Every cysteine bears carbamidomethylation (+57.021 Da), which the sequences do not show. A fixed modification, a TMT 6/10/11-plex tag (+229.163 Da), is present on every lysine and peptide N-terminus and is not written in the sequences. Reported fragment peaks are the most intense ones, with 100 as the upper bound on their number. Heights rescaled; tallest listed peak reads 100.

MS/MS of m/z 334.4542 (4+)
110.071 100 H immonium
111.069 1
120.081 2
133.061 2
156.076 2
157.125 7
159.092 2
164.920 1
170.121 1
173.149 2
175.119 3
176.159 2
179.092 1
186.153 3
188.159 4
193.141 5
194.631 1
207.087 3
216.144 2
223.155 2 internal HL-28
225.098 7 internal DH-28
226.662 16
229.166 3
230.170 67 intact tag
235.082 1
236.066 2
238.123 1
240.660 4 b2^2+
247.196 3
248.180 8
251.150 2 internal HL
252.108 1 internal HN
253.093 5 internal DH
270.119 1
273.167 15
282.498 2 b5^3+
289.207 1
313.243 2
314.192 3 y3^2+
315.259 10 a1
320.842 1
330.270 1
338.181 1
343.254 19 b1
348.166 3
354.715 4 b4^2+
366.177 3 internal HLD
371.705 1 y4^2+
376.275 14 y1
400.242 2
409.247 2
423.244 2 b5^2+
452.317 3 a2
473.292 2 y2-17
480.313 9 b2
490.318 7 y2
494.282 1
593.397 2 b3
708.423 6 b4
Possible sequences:
- LHLDHNK, probability 85%
- LHIDHNK, probability 10%
The I/L forms fit the peaks equally well.
PTMs: only the fixed ones
Calculated mass: 1333.7872 Da
Explained intensity: 72%
Cleavages seen: 6 of 6
Measured neutral mass: 1333.788 Da
Residues the ladder does not order: none

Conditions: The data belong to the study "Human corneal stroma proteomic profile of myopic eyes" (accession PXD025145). The sample originates from Homo sapiens. The digest was prepared with trypsin. Mass spectrometer: Q Exactive. Fragmentation method: HCD.